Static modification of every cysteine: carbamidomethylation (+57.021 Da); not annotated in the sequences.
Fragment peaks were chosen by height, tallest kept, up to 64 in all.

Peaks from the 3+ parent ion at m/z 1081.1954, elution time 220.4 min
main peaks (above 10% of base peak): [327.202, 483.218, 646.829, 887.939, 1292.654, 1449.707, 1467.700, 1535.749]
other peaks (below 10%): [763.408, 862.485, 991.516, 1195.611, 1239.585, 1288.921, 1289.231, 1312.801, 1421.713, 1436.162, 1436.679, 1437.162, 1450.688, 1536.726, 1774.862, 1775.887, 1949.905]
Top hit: IDPAQAMHLGQFSAPAANEPGFEVQAELFR (strong, 90%)
Chemical formula: C145H217N39O44S; Theoretical neutral mass: 3240.5662 Da; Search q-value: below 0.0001; Species: Pseudomonas putida; Residues whose order the peaks leave open: I1-A14, P15-A17, G21-F22, Q25-R30
Assignments:
  483.218 PAANE internal
  646.829 y11++
  763.408 y6
  862.485 y7
  887.939 y16++
  991.516 y8
  1195.611 y10
  1292.654 y11
  1421.713 y12
  1449.707 b14-H2O
  1450.688 b14-NH3
  1467.700 b14
  1535.749 y13
  1774.862 y16
  1949.905 b19

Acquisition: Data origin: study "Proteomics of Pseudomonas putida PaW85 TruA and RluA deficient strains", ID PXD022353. Biological source: Pseudomonas putida KT2440. The sample: strain: PaW85 (KT2440 isogenic); material: whole cells; genotype: wild type; medium: M9 glucose + casamino acids; time: mid-log phase. The digest was prepared with trypsin. Recorded on LTQ Orbitrap XL.